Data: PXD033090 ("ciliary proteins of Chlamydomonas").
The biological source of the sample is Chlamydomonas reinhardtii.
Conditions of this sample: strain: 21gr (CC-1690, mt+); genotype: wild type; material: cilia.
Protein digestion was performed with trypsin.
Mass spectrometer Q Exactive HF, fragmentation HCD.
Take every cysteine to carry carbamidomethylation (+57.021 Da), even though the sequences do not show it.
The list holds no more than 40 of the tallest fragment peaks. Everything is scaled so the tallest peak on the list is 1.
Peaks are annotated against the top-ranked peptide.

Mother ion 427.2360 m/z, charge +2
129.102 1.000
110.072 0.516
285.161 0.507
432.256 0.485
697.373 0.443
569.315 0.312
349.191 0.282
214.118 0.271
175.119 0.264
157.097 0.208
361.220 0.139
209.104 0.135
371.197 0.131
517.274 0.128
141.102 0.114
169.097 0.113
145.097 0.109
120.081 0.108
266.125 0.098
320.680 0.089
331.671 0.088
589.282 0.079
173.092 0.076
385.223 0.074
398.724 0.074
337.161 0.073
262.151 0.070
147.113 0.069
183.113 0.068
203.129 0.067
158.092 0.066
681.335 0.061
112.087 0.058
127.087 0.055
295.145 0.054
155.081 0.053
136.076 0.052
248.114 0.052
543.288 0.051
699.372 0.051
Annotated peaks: 110.072 is Imm-H | 112.087 is Imm-R-NH3 | 129.102 is a2 | 157.097 is b2 | 158.092 is y1-NH3 | 175.119 is y1 | 209.104 is int(AH) | 214.118 is b3 | 262.151 is y2 | 266.125 is int(GAH) | 320.680 is y6++ | 337.161 is int(GAHA) | 349.191 is y7++ | 361.220 is y3 | 398.724 is y8++ | 432.256 is y4 | 569.315 is y5 | 697.373 is y7
Likeliest peptide: GVGAHAVSR (99%)
Formula: C35H60N14O11; Precursor error: +1.0 ppm; Explained intensity: 68%; Source protein: AAA+ ATPase domain-containing protein (CHLRE_06g297850v5, A0A2K3DQQ4); Residues: 518-526; Organism: Chlamydomonas reinhardtii; Observed mass: 852.457 Da